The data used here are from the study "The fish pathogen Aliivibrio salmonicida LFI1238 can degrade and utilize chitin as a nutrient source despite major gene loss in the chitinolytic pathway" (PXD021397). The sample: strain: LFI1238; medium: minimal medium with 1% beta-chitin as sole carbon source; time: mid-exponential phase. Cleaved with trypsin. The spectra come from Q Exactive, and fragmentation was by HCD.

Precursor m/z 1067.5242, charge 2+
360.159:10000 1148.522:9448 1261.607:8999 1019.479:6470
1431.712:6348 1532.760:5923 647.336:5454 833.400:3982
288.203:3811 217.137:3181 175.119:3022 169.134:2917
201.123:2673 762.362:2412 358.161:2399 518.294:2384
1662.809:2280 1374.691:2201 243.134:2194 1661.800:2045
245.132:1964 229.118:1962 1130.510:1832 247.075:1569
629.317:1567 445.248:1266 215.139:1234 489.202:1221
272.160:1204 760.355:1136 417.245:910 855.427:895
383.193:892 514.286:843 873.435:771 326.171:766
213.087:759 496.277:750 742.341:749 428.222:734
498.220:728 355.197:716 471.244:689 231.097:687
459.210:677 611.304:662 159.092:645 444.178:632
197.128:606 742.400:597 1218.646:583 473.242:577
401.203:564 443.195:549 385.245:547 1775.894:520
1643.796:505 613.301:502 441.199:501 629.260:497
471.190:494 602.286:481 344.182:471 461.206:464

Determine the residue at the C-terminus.
R (arginine).

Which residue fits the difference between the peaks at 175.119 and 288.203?
Taking the difference yields 113.084, in agreement with leucine or isoleucine (L/I), residue mass 113.084.

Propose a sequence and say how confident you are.
LMDLETGLIEWADETEIR - 99%

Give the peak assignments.
175.119 is y1 +R, 288.203 is y2 +I, 417.245 is y3 +E, 518.294 is y4 +T, 647.336 is y5 +E, 762.362 is y6 +D, 833.400 is y7 +A, 1019.479 is y8 +W, 1148.522 is y9 +E, 1261.607 is y10 +I, 1374.691 is y11 +L, 1431.712 is y12 +G, 1532.760 is y13 +T, 1661.800 is y14 +E, 245.132 is b2 +LM, 360.159 is b3 +D, 473.242 is b4 +L, 602.286 is b5 +E, 760.355 is b7 +TG, 873.435 is b8 +L, 1130.510 is y9-H2O, 1643.796 is y14-H2O, 742.341 is b7-H2O, 855.427 is b8-H2O, 217.137 is a2, 445.248 is a4, 201.123 is internal DL-CO, 213.087 is internal ET-H2O, 215.139 is internal LE-CO, 229.118 is internal DL, 231.097 is internal ET, 243.134 is internal LE, 247.075 is internal MD, 272.160 is internal TGL, 326.171 is internal LET-H2O, 344.182 is internal LET, 358.161 is internal DLE, 385.245 is internal TGLI, 401.203 is internal LETG, 459.210 is internal DLET, 489.202 is internal MDLE, 159.092 is imm(W), 1662.809 is y14 13C

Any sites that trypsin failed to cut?
No, none.